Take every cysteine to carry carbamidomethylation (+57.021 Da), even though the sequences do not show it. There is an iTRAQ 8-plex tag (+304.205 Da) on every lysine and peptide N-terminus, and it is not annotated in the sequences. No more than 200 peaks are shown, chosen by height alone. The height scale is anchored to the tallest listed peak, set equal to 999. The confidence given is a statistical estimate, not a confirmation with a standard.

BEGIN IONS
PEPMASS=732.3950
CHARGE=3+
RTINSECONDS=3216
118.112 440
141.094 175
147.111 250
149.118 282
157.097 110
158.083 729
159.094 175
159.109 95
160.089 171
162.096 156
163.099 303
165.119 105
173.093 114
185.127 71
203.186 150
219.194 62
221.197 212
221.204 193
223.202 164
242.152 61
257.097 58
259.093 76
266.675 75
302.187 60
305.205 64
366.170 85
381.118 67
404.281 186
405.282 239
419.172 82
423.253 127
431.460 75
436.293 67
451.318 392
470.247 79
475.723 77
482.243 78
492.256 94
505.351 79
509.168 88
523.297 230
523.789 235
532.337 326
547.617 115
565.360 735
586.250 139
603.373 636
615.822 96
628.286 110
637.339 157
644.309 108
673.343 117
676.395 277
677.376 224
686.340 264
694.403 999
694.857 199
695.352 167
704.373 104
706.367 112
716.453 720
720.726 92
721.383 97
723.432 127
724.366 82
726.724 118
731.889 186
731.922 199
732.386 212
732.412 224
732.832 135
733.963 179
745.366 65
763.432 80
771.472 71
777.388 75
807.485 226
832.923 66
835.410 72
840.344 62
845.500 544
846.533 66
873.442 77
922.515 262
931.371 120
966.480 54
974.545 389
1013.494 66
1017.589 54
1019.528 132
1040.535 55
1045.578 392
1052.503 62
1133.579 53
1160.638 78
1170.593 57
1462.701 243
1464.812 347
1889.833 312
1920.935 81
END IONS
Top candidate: VQALEEANNDLENK
Probability: 99%
Formula: C79[13C]14H155N25[15N]2O33
Theoretical neutral mass: 2194.1691 Da
Precursor error: -2.7 ppm
Share of listed intensity explained: 42%
Backbone bonds with an ion: 12 of 13
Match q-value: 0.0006
Source protein: Keratin, type I cytoskeletal 9 (KRT9, P35527)
Residues: 171-184
Precursor neutral mass: 2194.163 Da
Residues whose order the peaks leave open: none
Assigned peaks: tag reporter at 118.11, int. AL at 185.13, int. EE at 259.09, b1 at 404.28, y1 at 451.32, b2 at 532.34, y2 at 565.36, b3 at 603.37, y3-H2O at 676.40, y3-NH3 at 677.38, y3 at 694.40, b4 at 716.45, precursor-NH3(3+) at 726.72, y4 at 807.49, b5 at 845.50, y5 at 922.52, b6 at 974.55, a7 at 1017.59, y6-NH3 at 1019.53, b7 at 1045.58, y7-NH3 at 1133.58, y10-NH3 at 1462.70

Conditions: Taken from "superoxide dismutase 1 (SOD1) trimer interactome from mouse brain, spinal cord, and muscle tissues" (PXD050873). Species sampled: Mus musculus. The protease used was trypsin. The peptides were measured on 5800 TOF/TOF.